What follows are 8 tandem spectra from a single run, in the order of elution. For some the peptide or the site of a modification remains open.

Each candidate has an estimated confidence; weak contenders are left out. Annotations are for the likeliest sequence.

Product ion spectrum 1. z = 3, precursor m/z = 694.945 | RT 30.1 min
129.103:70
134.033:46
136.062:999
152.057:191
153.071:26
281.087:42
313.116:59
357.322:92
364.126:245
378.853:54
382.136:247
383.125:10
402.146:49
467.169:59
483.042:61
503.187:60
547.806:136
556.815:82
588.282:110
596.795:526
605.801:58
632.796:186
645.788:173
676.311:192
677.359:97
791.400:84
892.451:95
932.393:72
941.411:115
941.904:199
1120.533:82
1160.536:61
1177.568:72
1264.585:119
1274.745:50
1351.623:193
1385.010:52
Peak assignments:
677.359  y(6)
791.400  y(7) +N
892.451  y(8) +T
1120.533  y(11) +GGN
1177.568  y(12) +G
1264.585  y(13) +S
632.796  y(13)++
1351.623  y(14) +S
676.311  y(14)++
129.103  y(1)-H2O
1160.536  y(12)-NH3
402.146  b(5)-H3PO4
503.187  b(6)-H3PO4
Assignment: MSGGS[Phospho]TMSSGGGNTNNSNSKK [possible]; MS[Phospho]GGSTMSSGGGNTNNSNSKK [possible]
Positional isomers that this scan does not fully resolve.
Observed mass: 2081.813 Da

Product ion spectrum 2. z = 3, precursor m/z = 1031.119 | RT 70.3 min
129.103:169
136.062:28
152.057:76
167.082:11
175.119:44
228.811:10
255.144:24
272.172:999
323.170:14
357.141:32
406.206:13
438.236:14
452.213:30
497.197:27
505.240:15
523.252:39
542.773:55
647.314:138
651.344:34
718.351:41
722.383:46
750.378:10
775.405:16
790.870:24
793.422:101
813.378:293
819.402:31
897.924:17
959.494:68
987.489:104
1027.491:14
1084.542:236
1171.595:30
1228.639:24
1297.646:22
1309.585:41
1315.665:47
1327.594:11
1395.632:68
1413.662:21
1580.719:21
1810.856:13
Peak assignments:
175.119  y(1) +R
272.172  y(2) +P
647.314  y(5) +PYD
718.351  y(6) +A
819.402  y(7) +T
987.489  y(9) +PA
1084.542  y(10) +P
542.773  y(10)++
722.383  b(8)
793.422  b(9) +A
255.144  y(2)-NH3
790.870  y(16)-H3PO4++
775.405  b(9)-H2O
959.494  b(11)-H3PO4
1228.639  b(14)-H3PO4
1309.585  b(14)-NH3
1315.665  b(15)-H3PO4
1395.632  b(15)-H2O
750.378  b(17)-H3PO4++
323.170  PGPA internal
357.141  PSGD internal
438.236  PPATA internal
452.213  PGPAE internal
523.252  PGPAEA internal
Assignment: AAKPGPAEAPS[Phospho]PTASPSGDAS[Phospho]PPATAPYDPR [likely]
Observed mass: 3090.335 Da

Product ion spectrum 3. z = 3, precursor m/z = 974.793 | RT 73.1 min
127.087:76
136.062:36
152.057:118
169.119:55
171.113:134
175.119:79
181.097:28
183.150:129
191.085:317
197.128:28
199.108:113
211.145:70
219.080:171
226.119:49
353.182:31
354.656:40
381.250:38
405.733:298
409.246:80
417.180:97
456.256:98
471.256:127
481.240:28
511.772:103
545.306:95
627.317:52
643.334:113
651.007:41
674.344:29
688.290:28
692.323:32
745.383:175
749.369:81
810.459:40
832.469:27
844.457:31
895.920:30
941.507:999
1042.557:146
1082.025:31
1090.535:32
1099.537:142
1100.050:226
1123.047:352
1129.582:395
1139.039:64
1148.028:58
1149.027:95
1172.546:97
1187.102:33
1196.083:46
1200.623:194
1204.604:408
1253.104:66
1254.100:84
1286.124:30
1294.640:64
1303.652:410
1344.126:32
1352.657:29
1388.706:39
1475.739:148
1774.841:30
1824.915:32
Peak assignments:
175.119  y(1) +R
545.306  y(4) +QIE
674.344  y(5) +E
745.383  y(6) +A
844.457  y(7) +V
941.507  y(8) +P
471.256  y(8)++
1042.557  y(9) +T
1129.582  y(10) +S
1200.623  y(11) +A
1388.706  y(13) +ST
1475.739  y(14) +S
1774.841  y(17) +PSD
1352.657  y(25)++
219.080  b(2) +M[Oxidation]A
417.180  b(4) +PT
627.317  b(6) +PI
1099.537  y(21)-H3PO4++
1196.083  y(22)-H2O++
1204.604  y(23)-H3PO4++
1303.652  y(25)-H3PO4++
1344.126  y(25)-NH3++
353.182  b(4)-CH4SO
191.085  a(2)
171.113  VA internal
181.097  PT-H2O internal
183.150  PI-CO internal
197.128  PV internal
199.108  PT internal
211.145  PI internal
409.246  PTPI internal
Assignment: M[Oxidation]APTPIPTRS[Phospho]PSDSSTASTPVAEQIER [likely]; M[Oxidation]APTPIPT[Phospho]RSPSDSSTASTPVAEQIER [unlikely]
Positional isomers that this scan does not fully resolve.
Observed mass: 2921.357 Da

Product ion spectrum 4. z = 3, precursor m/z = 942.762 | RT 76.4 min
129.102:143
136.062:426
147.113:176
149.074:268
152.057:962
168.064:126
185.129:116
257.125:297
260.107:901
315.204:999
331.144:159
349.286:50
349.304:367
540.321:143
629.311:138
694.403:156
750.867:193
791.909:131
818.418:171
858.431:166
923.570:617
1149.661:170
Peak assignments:
147.113  y(1) +K
315.204  y(3) +PA
923.570  y(9)
1149.661  y(11) +PE
260.107  b(2) +MQ
331.144  b(3) +A
629.311  b(6) +GQI
129.102  y(1)-H2O
257.125  QAG internal
Assignment: MQAGQISVQSS[Phospho]EPSS[Phospho]PEPGKVNIPAK [unlikely]; MQAGQISVQS[Phospho]SEPSS[Phospho]PEPGKVNIPAK [unlikely]; MQAGQIS[Phospho]VQSSEPSS[Phospho]PEPGKVNIPAK [unlikely]; MQAGQISVQSSEPS[Phospho]S[Phospho]PEPGKVNIPAK [unlikely]
Positional isomers that this scan does not fully resolve.
Observed mass: 2825.264 Da

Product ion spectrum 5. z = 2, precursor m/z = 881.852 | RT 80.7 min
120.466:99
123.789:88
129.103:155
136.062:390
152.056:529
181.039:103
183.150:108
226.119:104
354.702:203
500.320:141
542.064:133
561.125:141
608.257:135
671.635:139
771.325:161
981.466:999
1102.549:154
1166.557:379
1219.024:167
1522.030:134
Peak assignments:
608.257  y(4)
771.325  y(5) +Y
981.466  y(7) +PI
1166.557  y(9) +NA
Assignment: S[Phospho]ENGENAPIYC[Carbamidomethyl]IC[Carbamidomethyl]R [probable]
Matched intensity: 37%
Observed mass: 1761.689 Da

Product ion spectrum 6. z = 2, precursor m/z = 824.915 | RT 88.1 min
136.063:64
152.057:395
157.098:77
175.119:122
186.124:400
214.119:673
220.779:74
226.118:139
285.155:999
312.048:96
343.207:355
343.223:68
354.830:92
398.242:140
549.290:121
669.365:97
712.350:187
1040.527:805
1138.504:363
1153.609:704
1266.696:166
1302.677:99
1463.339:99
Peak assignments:
175.119  y(1) +R
343.207  y(3) +PA
1138.504  y(9)
214.119  b(2) +NV
285.155  b(3) +A
398.242  b(4) +L
549.290  y(5)-H3PO4
712.350  y(6)-H3PO4
1040.527  y(9)-H3PO4
1153.609  y(10)-H3PO4
1266.696  y(11)-H3PO4
669.365  y(12)-H3PO4++
186.124  a(2)
Assignment: NVALLSQLYHS[Phospho]PAR [confident]
Matched intensity: 81%
Observed mass: 1647.815 Da

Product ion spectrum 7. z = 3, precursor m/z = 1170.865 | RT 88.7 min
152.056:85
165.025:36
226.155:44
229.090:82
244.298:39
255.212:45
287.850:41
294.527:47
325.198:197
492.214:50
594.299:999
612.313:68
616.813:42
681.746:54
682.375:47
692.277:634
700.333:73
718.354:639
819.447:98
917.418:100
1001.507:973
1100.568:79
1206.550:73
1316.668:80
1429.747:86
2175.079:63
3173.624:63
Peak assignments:
718.354  y(7)
1001.507  y(10) +PSV
1100.568  y(11) +V
1316.668  y(13) +SE
1429.747  y(14) +L
692.277  b(6)
917.418  b(8) +PK
700.333  y(7)-H2O
325.198  b(3)-H3PO4
594.299  b(6)-H3PO4
819.447  b(8)-H3PO4
1206.550  b(23)-H3PO4++
226.155  PK internal
Assignment: RVS[Phospho]GPDPKPGSNC[Carbamidomethyl]S[Phospho]PAQSVLSEVPSVPTNGMAK [possible]; RVS[Phospho]GPDPKPGSNC[Carbamidomethyl]SPAQS[Phospho]VLSEVPSVPTNGMAK [unlikely]; RVS[Phospho]GPDPKPGS[Phospho]NC[Carbamidomethyl]SPAQSVLSEVPSVPTNGMAK [unlikely]
Positional isomers that this scan does not fully resolve.
Observed mass: 3509.573 Da

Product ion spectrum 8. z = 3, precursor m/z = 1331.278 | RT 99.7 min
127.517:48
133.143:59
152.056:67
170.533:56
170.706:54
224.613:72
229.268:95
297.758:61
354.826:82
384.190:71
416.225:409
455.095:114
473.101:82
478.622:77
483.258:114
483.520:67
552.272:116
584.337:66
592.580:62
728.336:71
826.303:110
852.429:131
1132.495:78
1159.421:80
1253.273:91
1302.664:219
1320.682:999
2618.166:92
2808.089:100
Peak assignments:
416.225  y(4)
826.303  y(8)
1159.421  y(11) +SDM
1320.682  b(13)
852.429  b(17)++
728.336  y(8)-H3PO4
552.272  b(11)-NH3++
1302.664  b(13)-H2O
384.190  PTNA internal
483.258  PTNAV internal
Assignment: KSAVSPSTFNTSIPTNAVSVVSSVDSAQASDMGGES[Phospho]PGSR [possible]
Observed mass: 3990.812 Da

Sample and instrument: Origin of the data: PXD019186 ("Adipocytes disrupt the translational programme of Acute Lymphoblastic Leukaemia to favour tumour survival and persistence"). Species of origin: Homo sapiens. The peptides come from proteins digested with trypsin. The experiment used Q Exactive as its mass spectrometer.